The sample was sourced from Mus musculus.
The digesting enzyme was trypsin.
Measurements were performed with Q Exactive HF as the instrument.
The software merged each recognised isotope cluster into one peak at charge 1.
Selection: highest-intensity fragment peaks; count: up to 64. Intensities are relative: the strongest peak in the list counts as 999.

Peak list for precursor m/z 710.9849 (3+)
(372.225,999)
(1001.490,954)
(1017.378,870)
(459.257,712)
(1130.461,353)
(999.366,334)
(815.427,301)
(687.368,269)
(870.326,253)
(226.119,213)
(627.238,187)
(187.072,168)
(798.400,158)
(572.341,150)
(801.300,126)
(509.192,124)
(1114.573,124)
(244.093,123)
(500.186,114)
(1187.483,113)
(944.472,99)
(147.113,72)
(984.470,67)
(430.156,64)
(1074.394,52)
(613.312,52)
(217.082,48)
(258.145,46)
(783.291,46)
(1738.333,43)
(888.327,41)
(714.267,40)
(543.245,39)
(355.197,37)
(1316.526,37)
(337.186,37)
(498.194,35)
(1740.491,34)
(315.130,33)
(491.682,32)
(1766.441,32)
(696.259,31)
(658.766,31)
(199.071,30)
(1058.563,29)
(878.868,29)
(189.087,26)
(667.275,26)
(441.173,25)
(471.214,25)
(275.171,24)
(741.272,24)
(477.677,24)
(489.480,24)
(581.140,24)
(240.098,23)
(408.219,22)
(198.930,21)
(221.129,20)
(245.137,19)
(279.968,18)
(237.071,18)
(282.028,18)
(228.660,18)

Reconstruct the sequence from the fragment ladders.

The precursor ion (m/z 710.9849, charge 3+) has a neutral mass of 2129.933 Da.

y series, read from the C-terminus, beginning at water plus a proton (19.018):
y1 147.113: +128.095 = K
y2 275.171: +128.058 = Q
y3 372.225: +97.054 = P
y4 459.257: +87.032 = S
y5 572.341: +113.084 = L/I
y6 687.368: +115.027 = D
y7 815.427: +128.059 = Q
y8 944.472: +129.045 = E
y9 1001.490: +57.018 = G
y10 1114.573: +113.083 = L/I
MH+ minus the last y ion: 1016.37 = an unassigned stretch

b ions in order from the N-terminus, measured from a proton (1.007):
b2 217.082: +216.075 = maybe D + T, or E + S; order not shown
b4 441.173: +224.091 = maybe H + S; order not shown
b5 498.194: +57.021 = G
b6 627.238: +129.044 = E
b7 714.267: +87.029 = S
b8 801.300: +87.033 = S
b9 888.327: +87.027 = S
b10 1017.378: +129.051 = E
b11 1130.461: +113.083 = L/I
b12 1187.483: +57.022 = G
b13 1316.526: +129.043 = E

These steps get as far as (216.075 Da)(224.091 Da)GESSSELGEQDLSPQK, leaving the gaps open. I and L are not distinguished.

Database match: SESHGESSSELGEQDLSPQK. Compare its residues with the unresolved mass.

SE weighs 216.075, for the gap of 216.075.
SH weighs 224.091, for the gap of 224.091.
The peptide's calculated mass is 2129.935 Da.

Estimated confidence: 99%
Marked peaks: {"y3": 372.225, "y9": 1001.490, "b10": 1017.378, "y4": 459.257, "b11": 1130.461, "b10-H2O": 999.366, "y7": 815.427, "y6": 687.368, "b9-H2O": 870.326, "internal PQ": 226.119, "b6": 627.238, "internal GE": 187.072, "y7-NH3": 798.400, "y5": 572.341, "b8": 801.300, "b10++": 509.192, "y10": 1114.573, "internal QD": 244.093, "b10-H2O++": 500.186, "b12": 1187.483, "y8": 944.472, "y1": 147.113, "y9-NH3": 984.470, "internal GEQD": 430.156, "y11-H2O++": 613.312, "b2": 217.082, "y2-NH3": 258.145, "b8-H2O": 783.291, "b9": 888.327, "b7": 714.267, "y3-NH3": 355.197, "b13": 1316.526, "b5": 498.194, "internal GEQ": 315.130, "b7-H2O": 696.259, "b13++": 658.766, "b2-H2O": 199.071, "a2": 189.087, "b4": 441.173, "y2": 275.171, "y7++": 408.219, "y4-H2O++": 221.129}